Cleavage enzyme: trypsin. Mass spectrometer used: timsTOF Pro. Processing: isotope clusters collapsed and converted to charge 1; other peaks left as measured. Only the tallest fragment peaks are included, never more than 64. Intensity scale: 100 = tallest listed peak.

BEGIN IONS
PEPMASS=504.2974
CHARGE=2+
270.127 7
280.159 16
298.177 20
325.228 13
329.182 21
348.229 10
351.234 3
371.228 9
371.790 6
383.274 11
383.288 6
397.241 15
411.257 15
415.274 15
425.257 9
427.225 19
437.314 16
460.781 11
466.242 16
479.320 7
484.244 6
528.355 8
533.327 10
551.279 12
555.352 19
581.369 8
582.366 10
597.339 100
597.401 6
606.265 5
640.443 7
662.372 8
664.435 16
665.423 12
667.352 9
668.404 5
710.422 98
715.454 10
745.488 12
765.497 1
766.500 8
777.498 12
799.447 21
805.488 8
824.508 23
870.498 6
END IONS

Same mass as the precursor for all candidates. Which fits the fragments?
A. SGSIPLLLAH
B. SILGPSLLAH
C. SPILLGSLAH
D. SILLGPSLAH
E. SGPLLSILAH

Pick C, SPILLGSLAH. Matched b and y ion counts: 2 for A, 3 for B, 9 for C, 4 for D and 2 for E.

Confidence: very strong, 99%
Peak assignments:
mz,ion
298.18,b3
329.18,internal-GSLA
371.23,internal-LLGS
411.26,b4
427.23,y4
437.31,internal-PILL
460.78,y9++
466.24,y5-H2O
484.24,y5
581.37,b6
597.34,y6
668.40,b7
710.42,y7
805.49,y8-H2O